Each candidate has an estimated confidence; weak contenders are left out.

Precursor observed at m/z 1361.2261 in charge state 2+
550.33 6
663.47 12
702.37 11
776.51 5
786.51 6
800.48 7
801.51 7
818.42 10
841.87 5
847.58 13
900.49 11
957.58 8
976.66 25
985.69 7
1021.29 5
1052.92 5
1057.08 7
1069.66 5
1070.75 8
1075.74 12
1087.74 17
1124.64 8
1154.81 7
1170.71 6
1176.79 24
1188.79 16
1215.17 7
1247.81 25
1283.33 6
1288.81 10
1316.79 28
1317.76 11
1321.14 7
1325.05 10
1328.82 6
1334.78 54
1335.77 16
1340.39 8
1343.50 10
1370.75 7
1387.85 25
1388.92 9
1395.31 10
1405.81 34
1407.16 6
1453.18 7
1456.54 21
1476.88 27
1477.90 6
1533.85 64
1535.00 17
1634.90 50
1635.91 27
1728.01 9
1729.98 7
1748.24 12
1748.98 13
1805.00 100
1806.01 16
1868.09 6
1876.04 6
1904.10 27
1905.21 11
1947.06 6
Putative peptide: VNAASEFVVGLTGAASATVEALIQQFK, firm, 99%
Calculated mass: 2720.4385 Da | Backbone bonds with an ion: 16 of 26 | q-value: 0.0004 | Precursor neutral mass: 2720.438 Da | Residues the ladder does not order: V1-V8, Q24-K27
Peaks accounted for:
550.33 6 y4
663.47 12 y5
702.37 11 b7-NH3
776.51 5 y6
786.51 6 unassigned
800.48 7 b8-H2O
801.51 7 b8-NH3
818.42 10 b8
841.87 5 unassigned
847.58 13 y7
900.49 11 b9-NH3
957.58 8 b10-NH3
976.66 25 y8
985.69 7 unassigned
1021.29 5 unassigned
1052.92 5 unassigned
1057.08 7 unassigned
1069.66 5 b11-H2O
1070.75 8 b11-NH3
1075.74 12 y9
1087.74 17 b11
1124.64 8 unassigned
1154.81 7 unassigned
1170.71 6 b12-H2O
1176.79 24 y10
1188.79 16 b12
1215.17 7 unassigned
1247.81 25 y11
1283.33 6 unassigned
1288.81 10 a14
1316.79 28 b14
1317.76 11 unassigned
1321.14 7 unassigned
1325.05 10 unassigned
1328.82 6 unassigned
1334.78 54 y12
1335.77 16 y12 isotope
1340.39 8 unassigned
1343.50 10 unassigned
1370.75 7 b15-NH3
1387.85 25 b15
1388.92 9 b15 isotope
1395.31 10 unassigned
1405.81 34 y13
1407.16 6 unassigned
1453.18 7 unassigned
1456.54 21 unassigned
1476.88 27 y14
1477.90 6 y14 isotope
1533.85 64 y15
1535.00 17 y15 isotope
1634.90 50 y16
1635.91 27 y16 isotope
1728.01 9 b19-H2O
1729.98 7 y17-H2O
1748.24 12 y17
1748.98 13 unassigned
1805.00 100 y18
1806.01 16 y18 isotope
1868.09 6 unassigned
1876.04 6 unassigned
1904.10 27 y19
1905.21 11 y19 isotope
1947.06 6 unassigned

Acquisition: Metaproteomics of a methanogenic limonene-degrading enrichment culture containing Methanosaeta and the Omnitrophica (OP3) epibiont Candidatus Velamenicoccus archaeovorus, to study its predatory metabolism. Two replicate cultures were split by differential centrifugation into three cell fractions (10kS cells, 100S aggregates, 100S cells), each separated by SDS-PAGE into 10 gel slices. Recorded for this sample: run type: fraction series; organism: Methanosaeta and Candidatus Velamenicoccus archaeovorus (enrichment culture); material: cells; medium: methanogenic medium with limonene as carbon source; fraction: gel slice 01. Protease: trypsin. Peptides were fragmented with CID and the spectra were recorded on LTQ Orbitrap Velos. The fragment scans are low resolution (about ±0.5 m/z).